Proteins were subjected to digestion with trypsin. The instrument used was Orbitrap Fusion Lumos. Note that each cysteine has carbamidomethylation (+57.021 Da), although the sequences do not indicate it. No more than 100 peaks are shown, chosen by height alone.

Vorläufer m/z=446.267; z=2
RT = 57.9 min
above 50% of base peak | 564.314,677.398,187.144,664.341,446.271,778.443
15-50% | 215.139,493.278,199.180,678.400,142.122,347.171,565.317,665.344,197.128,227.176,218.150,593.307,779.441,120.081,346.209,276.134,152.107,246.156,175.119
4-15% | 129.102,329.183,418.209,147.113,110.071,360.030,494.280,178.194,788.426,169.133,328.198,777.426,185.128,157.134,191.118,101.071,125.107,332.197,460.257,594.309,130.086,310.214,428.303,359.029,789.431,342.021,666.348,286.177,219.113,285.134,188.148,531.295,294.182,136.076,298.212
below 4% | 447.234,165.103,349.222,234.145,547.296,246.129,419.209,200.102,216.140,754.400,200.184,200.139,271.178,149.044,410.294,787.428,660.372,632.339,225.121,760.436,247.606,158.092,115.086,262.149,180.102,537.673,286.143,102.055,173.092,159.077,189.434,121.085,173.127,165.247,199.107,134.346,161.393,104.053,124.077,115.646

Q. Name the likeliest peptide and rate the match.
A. LTIAFQAK, 0.99

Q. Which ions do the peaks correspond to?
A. 147.113 (y1), 218.150 (y2), 346.209 (y3), 493.278 (y4), 564.314 (y5), 677.398 (y6), 778.443 (y7), 215.139 (b2), 129.102 (y1-H2O), 130.086 (y1-NH3), 200.139 (y2-H2O), 328.198 (y3-H2O), 329.183 (y3-NH3), 660.372 (y6-NH3), 760.436 (y7-H2O), 197.128 (b2-H2O), 310.214 (b3-H2O), 187.144 (a2), 446.271 (precursor++), 157.134 (internal-IA-CO), 185.128 (internal-IA), 191.118 (internal-AF-CO), 200.102 (internal-QA), 219.113 (internal-AF), 276.134 (internal-FQ), 286.177 (internal-TIA), 332.197 (internal-IAF), 347.171 (internal-AFQ), 418.209 (internal-AFQA), 460.257 (internal-IAFQ), 101.071 (Imm-Q), 120.081 (Imm-F), 121.085 (Imm-F isotope), 188.148 (a2 isotope), 216.140 (b2 isotope), 419.209 (internal-AFQA isotope), 494.280 (y4 isotope), 565.317 (y5 isotope), 678.400 (y6 isotope), 779.441 (y7 isotope)
Likely interfering peptide: LLAFAEAR [z=2] - 175.119 (y1), 227.176 (b2), 246.156 (y2), 298.212 (b3), 593.307 (y5), 664.341 (y6), 777.426 (y7)